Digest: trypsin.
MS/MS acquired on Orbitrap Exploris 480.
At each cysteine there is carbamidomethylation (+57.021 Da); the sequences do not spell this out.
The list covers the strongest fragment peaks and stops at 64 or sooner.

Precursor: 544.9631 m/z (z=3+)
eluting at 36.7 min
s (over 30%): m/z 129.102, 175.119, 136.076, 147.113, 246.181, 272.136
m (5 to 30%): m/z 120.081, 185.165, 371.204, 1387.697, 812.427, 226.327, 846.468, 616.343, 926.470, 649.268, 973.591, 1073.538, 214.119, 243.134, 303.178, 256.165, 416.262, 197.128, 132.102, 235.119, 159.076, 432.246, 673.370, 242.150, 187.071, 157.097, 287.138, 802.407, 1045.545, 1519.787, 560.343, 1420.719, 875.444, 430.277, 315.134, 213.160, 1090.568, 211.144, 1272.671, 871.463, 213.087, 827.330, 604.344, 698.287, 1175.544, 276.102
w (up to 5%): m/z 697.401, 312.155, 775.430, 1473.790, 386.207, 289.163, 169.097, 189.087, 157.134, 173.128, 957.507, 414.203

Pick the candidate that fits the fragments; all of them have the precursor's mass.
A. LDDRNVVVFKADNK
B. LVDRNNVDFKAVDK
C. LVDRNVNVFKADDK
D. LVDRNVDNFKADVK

D fits best. Matches (b and y ions) = 3 for A, 9 for B, 6 for C and 13 for D.

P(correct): 0.99
Explained peaks: imm F = 120.08, y1-H2O = 129.10, y1 = 147.11, a2 = 185.17, b2 = 213.16, y2 = 246.18, VDR internal = 371.20, y4 = 432.25, y5 = 560.34, b6 = 697.40, b7 = 812.43, b8 = 926.47, a9 = 1045.55, b9 = 1073.54, b11 = 1272.67, b12 = 1387.70, y12 = 1420.72, y13 = 1519.79